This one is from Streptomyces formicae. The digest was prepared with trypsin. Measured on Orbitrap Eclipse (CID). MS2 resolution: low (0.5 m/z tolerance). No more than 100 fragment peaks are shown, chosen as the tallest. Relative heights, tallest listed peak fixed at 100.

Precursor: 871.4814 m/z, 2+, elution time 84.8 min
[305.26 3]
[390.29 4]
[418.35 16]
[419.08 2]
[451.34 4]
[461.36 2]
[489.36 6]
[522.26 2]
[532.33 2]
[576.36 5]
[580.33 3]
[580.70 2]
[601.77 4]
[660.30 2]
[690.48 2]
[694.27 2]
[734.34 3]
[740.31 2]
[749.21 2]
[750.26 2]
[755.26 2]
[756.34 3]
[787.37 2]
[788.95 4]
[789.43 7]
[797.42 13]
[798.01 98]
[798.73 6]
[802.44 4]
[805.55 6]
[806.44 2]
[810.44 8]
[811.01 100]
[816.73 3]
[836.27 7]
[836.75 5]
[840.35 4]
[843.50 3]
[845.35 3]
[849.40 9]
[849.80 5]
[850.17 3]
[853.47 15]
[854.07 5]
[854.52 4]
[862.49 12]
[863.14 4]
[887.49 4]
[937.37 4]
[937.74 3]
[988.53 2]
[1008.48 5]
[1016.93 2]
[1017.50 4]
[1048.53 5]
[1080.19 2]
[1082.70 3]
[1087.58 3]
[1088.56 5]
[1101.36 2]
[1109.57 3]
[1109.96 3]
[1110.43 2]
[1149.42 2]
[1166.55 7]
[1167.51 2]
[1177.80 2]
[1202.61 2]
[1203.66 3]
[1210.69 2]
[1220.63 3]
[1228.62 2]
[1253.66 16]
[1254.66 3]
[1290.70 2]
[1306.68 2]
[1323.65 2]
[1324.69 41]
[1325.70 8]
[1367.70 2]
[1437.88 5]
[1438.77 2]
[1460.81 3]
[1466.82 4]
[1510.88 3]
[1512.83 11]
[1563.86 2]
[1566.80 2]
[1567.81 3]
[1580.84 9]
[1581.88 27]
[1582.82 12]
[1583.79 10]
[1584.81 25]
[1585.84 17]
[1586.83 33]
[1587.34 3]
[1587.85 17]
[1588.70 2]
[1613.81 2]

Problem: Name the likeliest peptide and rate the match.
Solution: (+304.21)-LASGTAGWTAFVTR
Confidence: near certain, 99%

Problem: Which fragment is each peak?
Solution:
y9+	1008.48
y10+	1109.57
y11+	1166.55
y12+	1253.66
y13+	1324.69
b1+	418.35
b2+	489.36
b6+	805.55
b8+	1048.53
b10+	1220.63
b11+	1367.70
b12+	1466.82
b13+	1567.81
y13-H2O+	1306.68
b10-H2O+	1202.61
a1+	390.29
a2+	461.36
b6+ isotope	806.44
y11+ isotope	1167.51
y12+ isotope	1254.66
y13+ isotope	1325.70

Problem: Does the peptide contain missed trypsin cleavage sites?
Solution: No.

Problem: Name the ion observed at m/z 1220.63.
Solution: The ion b10+ gives the peak at m/z 1220.63; it corresponds to the first 10 residues (LASGTAGWTA), charge 1+.